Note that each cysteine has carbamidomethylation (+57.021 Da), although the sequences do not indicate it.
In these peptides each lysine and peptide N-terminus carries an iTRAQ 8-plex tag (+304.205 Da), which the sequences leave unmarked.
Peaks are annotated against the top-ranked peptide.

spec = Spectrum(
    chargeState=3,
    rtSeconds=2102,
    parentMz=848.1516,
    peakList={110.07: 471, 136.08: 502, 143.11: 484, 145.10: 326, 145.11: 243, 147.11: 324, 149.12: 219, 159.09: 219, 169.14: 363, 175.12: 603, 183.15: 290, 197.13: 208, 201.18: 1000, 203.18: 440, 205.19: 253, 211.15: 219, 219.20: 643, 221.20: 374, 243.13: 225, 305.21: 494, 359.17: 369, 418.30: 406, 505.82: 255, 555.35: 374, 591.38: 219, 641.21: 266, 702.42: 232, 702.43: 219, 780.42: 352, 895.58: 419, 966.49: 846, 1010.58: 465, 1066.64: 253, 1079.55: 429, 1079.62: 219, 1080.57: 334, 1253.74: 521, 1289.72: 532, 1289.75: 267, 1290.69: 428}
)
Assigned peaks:
| m/z | ion |
|---|---|
| 175.12 | y1 |
| 780.42 | y6 |
| 966.49 | y8 |
| 1289.72 | y11 |
| 895.58 | b3 |
| 1253.74 | b6 |
| 136.08 | imm. Y |
| 305.21 | tag ion |
Proposed peptide: TGKPFNPLLGETYELVR 90%
PTMs: only the fixed ones; Elemental formula: C103[13C]14H188N28[15N]2O32; Calculated mass: 2541.4416 Da; Intensity explained: 28%; Cleavages seen: 5 of 16; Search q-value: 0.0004; Protein: Oxysterol-binding protein (OSBPL1A, A0ABI7WE52); Position in protein: 621-637; Species: Felis catus; Observed mass: 2541.433 Da

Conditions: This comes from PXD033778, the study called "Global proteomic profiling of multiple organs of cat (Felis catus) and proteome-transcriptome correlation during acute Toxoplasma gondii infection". Source organism: Felis catus. The sample: time: 7 days post-infection. Digested with trypsin. The instrument in this experiment was TripleTOF 5600.